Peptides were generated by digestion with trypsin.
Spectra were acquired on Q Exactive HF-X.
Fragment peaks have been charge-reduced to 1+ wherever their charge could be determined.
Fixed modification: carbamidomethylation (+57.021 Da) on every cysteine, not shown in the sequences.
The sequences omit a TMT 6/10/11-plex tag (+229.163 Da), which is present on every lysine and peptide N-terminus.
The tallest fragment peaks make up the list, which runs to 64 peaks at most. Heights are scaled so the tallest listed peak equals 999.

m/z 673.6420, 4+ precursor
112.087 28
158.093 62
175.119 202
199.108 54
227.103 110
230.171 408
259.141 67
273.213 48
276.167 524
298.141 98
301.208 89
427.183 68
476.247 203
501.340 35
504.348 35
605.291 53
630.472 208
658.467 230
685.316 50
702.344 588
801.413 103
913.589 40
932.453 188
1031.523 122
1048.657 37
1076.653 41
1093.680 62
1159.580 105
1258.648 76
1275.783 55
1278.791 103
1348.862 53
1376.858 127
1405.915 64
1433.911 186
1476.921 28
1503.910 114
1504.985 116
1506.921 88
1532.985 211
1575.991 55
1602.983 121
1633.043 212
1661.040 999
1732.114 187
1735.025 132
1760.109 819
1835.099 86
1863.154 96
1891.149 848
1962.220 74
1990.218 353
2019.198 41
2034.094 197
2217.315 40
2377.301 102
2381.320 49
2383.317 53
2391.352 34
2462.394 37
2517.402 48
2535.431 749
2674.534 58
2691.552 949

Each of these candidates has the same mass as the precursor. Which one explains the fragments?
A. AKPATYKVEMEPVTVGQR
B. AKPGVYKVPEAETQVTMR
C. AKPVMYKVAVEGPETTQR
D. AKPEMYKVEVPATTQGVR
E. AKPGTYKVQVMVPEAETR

Choice E, AKPGTYKVQVMVPEAETR.

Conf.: 99%
Interpreted peaks: b9+ at 1661.040 | parent+ at 2691.552 | b11+ at 1891.149 | b10+ at 1760.109 | y6+ at 702.344 | y2+ at 276.167 | cleaved tag at 230.171 | b12+ at 1990.218 | b2+ at 658.467 | a9+ at 1633.043 | b8+ at 1532.985 | a2+ at 630.472 | y4+ at 476.247 | y1+ at 175.119 | y16+ at 2034.094 | y8+ at 932.453 | a10+ at 1732.114 | b7+ at 1433.911 | y9+ at 1031.523 | a8+ at 1504.985 | int PE at 227.103 | y10+ at 1159.580 | y7+ at 801.413 | int PEA at 298.141 | a11+ at 1863.154 | b1+ at 301.208 | y11+ at 1258.648 | a12+ at 1962.220 | int PEAE at 427.183 | y2-NH3+ at 259.141 | a7+ at 1405.915 | y1-NH3+ at 158.093 | int PE-CO at 199.108 | y5+ at 605.291 | y6-NH3+ at 685.316 | a1+ at 273.213 | b6+ at 1076.653 | b5+ at 913.589 | a6+ at 1048.657 | y17+ at 2391.352 | immonium R-NH3 at 112.087